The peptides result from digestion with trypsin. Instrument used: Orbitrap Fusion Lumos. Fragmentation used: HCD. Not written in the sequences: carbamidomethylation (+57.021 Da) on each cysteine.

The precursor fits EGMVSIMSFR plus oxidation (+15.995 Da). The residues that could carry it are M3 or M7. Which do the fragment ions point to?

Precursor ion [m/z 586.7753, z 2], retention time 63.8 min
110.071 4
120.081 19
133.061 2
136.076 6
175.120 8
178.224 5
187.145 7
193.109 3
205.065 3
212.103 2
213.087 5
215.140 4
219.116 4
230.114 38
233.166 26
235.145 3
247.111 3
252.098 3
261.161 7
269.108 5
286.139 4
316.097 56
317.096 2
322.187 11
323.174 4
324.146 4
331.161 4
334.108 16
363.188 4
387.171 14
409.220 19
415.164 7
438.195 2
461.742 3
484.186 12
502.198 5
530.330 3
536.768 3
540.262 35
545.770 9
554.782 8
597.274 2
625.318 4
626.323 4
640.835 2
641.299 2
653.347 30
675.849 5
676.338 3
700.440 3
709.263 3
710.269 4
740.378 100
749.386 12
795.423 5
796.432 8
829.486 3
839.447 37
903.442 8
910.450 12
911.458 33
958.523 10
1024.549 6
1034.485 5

The modification is located at M3, i.e. EGM[+15.9949]VSIMSFR. Localization to M3 is in line with y4 at 540.262, y6 at 740.378 and y7 at 839.447; localization to M7 is not.

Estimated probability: 0.99
Labelled peaks: y1 = 175.120 | y2 = 322.187 | y3 = 409.220 | y4 = 540.262 | y5 = 653.347 | y6 = 740.378 | y7 = 839.447 | b3 = 334.108 | b3-18 = 316.097 | b4-18 = 415.164 | b5-18 = 502.198 | p-64^2+ = 554.782 | internal GM[+15.9949] = 205.065 | internal M[+15.9949]V-28 = 219.116 | internal M[+15.9949]V = 247.111 | Imm-F = 120.081